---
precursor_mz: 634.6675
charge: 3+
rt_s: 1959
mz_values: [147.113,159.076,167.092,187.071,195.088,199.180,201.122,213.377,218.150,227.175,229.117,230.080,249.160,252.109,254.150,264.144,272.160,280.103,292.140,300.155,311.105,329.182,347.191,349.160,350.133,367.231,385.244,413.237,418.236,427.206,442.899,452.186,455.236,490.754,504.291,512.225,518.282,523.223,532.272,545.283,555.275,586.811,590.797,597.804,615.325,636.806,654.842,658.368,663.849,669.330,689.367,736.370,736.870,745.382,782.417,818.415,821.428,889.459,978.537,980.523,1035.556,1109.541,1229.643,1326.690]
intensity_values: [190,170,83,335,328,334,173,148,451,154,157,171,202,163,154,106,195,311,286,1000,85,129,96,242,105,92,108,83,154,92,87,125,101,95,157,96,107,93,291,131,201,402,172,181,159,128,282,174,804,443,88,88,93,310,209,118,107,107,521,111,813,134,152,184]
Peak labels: 147.113 (y1 +K), 218.150 (y2 +A), 347.191 (y3 +E), 532.272 (y5 +NA), 669.330 (y6 +H), 782.417 (y7 +I), 978.537 (y9 +PV), 1035.556 (y10 +G), 518.282 (y10^2), 586.811 (y11^2 +H), 1229.643 (y12 +G), 615.325 (y12^2), 1326.690 (y13 +P), 663.849 (y13^2), 745.382 (y14^2 +Y), 187.071 (b2 +AD), 300.155 (b3 +I), 413.237 (b4 +I), 201.122 (y2-NH3), 329.182 (y3-H2O), 654.842 (y13-H2O^2), 736.370 (y14-H2O^2), 736.870 (y14-NH3^2), 159.076 (a2), 272.160 (a3), 385.244 (a4), 167.092 (int(GH-CO)), 195.088 (int(GH)), 199.180 (int(II-CO)), 227.175 (int(II)), 229.117 (int(DI)), 252.109 (int(HN)), 254.150 (int(GPV)), 292.140 (int(PGH)), 349.160 (int(PGHG)), 367.231 (int(GPVI)), 452.186 (int(HNAE)), 545.283 (int(PGHGPV))
Putative peptide: ADIIYPGHGPVIHNAEAK
Conf.: 99%
Alternatives: none close
Modifications: none | Formula: C86H132N24O25 | Backbone bonds with an ion: 14 of 17 | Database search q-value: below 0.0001 | Organism: Homo sapiens | Precursor neutral mass: 1900.981 Da

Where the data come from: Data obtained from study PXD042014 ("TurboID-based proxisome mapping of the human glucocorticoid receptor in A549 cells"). Sample from Homo sapiens. Sample details: strain: A549; material: cells; extract: streptavidin pull-down of biotinylated proteins. Proteolytic enzyme: trypsin. Spectra were recorded on Q Exactive HF using HCD fragmentation.